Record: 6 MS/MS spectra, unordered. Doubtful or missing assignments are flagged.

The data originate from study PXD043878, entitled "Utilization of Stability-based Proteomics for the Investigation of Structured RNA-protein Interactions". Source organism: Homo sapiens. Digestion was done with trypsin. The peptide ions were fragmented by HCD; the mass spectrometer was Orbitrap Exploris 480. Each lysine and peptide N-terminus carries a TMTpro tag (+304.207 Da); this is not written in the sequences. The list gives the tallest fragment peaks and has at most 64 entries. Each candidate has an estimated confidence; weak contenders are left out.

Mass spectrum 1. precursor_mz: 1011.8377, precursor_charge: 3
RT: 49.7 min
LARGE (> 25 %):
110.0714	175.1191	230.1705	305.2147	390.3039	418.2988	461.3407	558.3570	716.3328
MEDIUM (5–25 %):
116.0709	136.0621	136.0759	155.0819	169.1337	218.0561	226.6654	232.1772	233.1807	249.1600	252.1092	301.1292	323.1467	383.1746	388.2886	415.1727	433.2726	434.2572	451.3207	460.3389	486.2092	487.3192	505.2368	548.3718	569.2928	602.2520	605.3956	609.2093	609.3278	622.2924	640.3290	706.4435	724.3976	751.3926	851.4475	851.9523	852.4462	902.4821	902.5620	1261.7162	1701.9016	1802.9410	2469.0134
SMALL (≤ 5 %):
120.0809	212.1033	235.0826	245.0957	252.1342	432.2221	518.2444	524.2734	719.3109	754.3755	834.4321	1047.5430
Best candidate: IC(triox)ANHYITPM(ox)MELKPNAGSDR
ID confidence: outside chance
Competing matches: IC(triox)ANHYITPMM(ox)ELKPNAGSDR (outside chance)
The peaks do not settle the modification site.
Matched peaks for the leading candidate: imm H at 110.0714 | imm Y at 136.0759 | y1 at 175.1191 | intact tag at 305.2147 | int. ANH at 323.1467 | a1 at 390.3039 | int. NHY at 415.1727 | b1 at 418.2988 | int. ANHY at 486.2092 | y5 at 505.2368 | b2 at 569.2928 | y6-17 at 602.2520 | b3 at 640.3290 | y7 at 716.3328 | b4 at 754.3755 | y9 at 1261.7162 | y13-64 at 1701.9016 | y14-64 at 1802.9410

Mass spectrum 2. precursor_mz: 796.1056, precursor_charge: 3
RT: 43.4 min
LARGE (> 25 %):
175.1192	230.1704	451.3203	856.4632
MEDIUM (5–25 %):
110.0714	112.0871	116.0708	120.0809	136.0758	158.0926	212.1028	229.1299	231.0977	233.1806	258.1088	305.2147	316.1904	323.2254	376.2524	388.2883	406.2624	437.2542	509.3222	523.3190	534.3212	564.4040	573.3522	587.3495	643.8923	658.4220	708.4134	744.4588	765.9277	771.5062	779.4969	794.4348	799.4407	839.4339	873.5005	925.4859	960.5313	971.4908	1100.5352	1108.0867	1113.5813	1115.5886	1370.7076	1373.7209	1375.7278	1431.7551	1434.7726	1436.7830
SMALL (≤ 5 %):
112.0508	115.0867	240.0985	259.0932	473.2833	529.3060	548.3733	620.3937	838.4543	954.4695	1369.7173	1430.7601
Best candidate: IRTLQEQLEN(deam)GPNTQLAR
ID confidence: probable
Competing matches: none
Intensity explained: 42%
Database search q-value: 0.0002
Protein: Ribosome-binding protein 1 (RRBP1, Q9P2E9)
Matched peaks: imm R-17 at 112.0871 | y1-17 at 158.0926 | y1 at 175.1192 | y2-17 at 229.1299 | intact tag at 305.2147 | b6^2+ at 523.3190 | b7^2+ at 587.3495 | b8^2+ at 643.8923 | b3-17 at 658.4220 | b9^2+ at 708.4134 | b10^2+ at 765.9277 | b4-17 at 771.5062 | b11^2+ at 794.4348 | y7 at 799.4407 | y8-18 at 838.4543 | y8-17 at 839.4339 | y8 at 856.4632 | y9-17 at 954.4695 | y9 at 971.4908 | y10 at 1100.5352

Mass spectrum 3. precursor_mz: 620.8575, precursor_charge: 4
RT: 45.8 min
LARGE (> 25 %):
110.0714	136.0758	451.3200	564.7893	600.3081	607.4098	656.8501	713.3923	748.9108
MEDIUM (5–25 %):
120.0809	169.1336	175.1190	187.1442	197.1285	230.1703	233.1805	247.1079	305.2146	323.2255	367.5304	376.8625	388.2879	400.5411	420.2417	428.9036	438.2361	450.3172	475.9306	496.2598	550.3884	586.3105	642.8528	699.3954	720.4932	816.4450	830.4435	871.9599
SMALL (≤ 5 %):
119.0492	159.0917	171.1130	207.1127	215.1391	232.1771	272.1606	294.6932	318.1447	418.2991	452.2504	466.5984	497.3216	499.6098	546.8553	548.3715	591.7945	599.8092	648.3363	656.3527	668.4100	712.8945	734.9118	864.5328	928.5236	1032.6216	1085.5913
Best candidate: N(deam)GQTREHALLAYTLGVK
ID confidence: secure
Competing matches: none
Intensity explained: 75%
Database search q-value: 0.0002
Matched peaks: imm H at 110.0714 | imm Y at 136.0758 | int. LG at 171.1130 | int. TL-28 at 187.1442 | int. TL-18 at 197.1285 | int. TL at 215.1391 | int. TLG at 272.1606 | intact tag at 305.2146 | b7^3+ at 376.8625 | b8^3+ at 400.5411 | b1 at 420.2417 | b9^3+ at 438.2361 | y1 at 451.3200 | b10^3+ at 475.9306 | b6^2+ at 496.2598 | b11^3+ at 499.6098 | y2 at 550.3884 | b7^2+ at 564.7893 | b8-17^2+ at 591.7945 | b8^2+ at 600.3081 | y3 at 607.4098 | b9-17^2+ at 648.3363 | b9^2+ at 656.8501 | y10-17^2+ at 668.4100 | b10^2+ at 713.3923 | y4 at 720.4932 | b11^2+ at 748.9108 | b12^2+ at 830.4435 | b13-18^2+ at 871.9599

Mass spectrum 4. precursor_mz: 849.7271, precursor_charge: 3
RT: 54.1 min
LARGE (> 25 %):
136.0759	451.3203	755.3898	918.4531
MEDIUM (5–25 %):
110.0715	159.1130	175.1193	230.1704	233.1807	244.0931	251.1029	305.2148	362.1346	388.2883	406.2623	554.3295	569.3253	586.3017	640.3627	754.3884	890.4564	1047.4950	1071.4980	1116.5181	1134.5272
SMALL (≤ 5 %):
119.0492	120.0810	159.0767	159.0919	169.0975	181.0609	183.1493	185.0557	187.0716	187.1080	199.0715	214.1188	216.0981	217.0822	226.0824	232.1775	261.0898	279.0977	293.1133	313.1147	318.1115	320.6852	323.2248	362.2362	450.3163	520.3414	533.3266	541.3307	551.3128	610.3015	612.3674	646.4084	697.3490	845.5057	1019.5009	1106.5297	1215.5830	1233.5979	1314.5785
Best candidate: TYADYESVNECM(ox)E(-h2o)GVCK
ID confidence: favoured
Competing matches: TYADYESVNE(-h2o)CM(ox)EGVCK (outside chance)
The peaks do not settle the modification site.
Protein: Enhancer of rudimentary homolog (ERH, P84090)
Matched peaks for the leading candidate: imm Y at 136.0759 | int. AD-28 at 159.0767 | int. SV-28 at 159.1130 | int. SV-18 at 169.0975 | int. AD at 187.0716 | int. SV at 187.1080 | int. ES-18 at 199.0715 | int. VN at 214.1188 | int. NE-28 at 216.0981 | int. ES at 217.0822 | int. NE-18 at 226.0824 | int. NE at 244.0931 | int. DY-28 at 251.1029 | int. DY at 279.0977 | int. YE at 293.1133 | intact tag at 305.2148 | b1 at 406.2623 | y1 at 451.3203 | a2 at 541.3307 | b2-18 at 551.3128 | y2 at 554.3295 | b2 at 569.3253 | a3 at 612.3674 | b3 at 640.3627 | b4 at 755.3898 | a5 at 890.4564 | b5 at 918.4531 | a6 at 1019.5009 | b6 at 1047.4950 | y7 at 1071.4980 | a7 at 1106.5297 | b7-18 at 1116.5181 | b7 at 1134.5272 | b8-18 at 1215.5830 | b8 at 1233.5979 | y9 at 1314.5785

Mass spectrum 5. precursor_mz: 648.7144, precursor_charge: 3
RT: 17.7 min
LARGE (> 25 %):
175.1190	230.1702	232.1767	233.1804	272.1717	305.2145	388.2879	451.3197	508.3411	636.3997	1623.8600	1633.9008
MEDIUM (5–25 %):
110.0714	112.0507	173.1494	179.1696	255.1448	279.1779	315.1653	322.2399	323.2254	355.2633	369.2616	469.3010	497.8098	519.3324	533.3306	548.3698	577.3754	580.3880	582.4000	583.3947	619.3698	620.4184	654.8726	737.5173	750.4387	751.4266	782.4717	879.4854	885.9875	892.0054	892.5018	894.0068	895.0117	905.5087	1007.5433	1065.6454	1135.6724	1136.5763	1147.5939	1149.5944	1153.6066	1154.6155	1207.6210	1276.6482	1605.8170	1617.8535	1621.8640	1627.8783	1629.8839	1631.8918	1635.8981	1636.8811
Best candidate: KAEGAQN(deam)QGK
ID confidence: probable
Competing matches: KAEGAQ(deam)NQGK (outside chance)
The peaks do not settle the modification site.
Intensity explained: 32%
Protein: Ribosome-binding protein 1 (RRBP1, Q9P2E9)
Matched peaks for the leading candidate: intact tag at 305.2145 | b1^2+ at 369.2616 | y1 at 451.3197 | b3^2+ at 469.3010 | b4^2+ at 497.8098 | y2 at 508.3411 | b5^2+ at 533.3306 | y3-17 at 619.3698 | y3 at 636.3997 | b7^2+ at 654.8726 | b1 at 737.5173 | y4 at 751.4266 | y5 at 879.4854 | y7 at 1007.5433 | b5 at 1065.6454 | y8 at 1136.5763 | y9 at 1207.6210

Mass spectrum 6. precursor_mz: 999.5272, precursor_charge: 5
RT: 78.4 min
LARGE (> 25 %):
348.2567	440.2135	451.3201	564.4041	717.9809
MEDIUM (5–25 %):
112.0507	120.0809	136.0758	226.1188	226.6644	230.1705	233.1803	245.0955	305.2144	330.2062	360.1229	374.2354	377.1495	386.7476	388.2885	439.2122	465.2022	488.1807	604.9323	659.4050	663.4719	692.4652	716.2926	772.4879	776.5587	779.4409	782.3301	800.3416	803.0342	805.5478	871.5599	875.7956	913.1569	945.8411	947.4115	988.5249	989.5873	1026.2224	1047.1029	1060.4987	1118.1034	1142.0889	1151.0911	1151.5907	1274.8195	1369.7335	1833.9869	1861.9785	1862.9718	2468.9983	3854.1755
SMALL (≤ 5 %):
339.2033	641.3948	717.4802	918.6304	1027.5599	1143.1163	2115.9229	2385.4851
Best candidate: C(diox)SEGSFLLTTFPRPVTVEPM(ox)DQLDDEEGLPEKLVIK
ID confidence: uncertain
Competing matches: none
Matched peaks: imm F at 120.0809 | int. PM(ox) at 245.0955 | intact tag at 305.2144 | int. PM(ox)D at 360.1229 | b1 at 440.2135 | y1 at 451.3201 | int. PM(ox)DQ at 488.1807 | y2 at 564.4041 | y5^2+ at 604.9323 | int. PEK-18 at 641.3948 | int. PEK at 659.4050 | y3 at 663.4719 | int. PM(ox)DQLD at 716.2926 | y7^2+ at 717.9809 | int. LPEK at 772.4879 | y4 at 776.5587 | b5-18 at 782.3301 | b5 at 800.3416 | y9^2+ at 803.0342 | int. PEKLV at 871.5599 | b6 at 947.4115 | y12^2+ at 989.5873 | y13^2+ at 1047.1029 | b7 at 1060.4987 | b18-18^2+ at 1142.0889 | b18^2+ at 1151.0911 | b18^2+ isotope at 1151.5907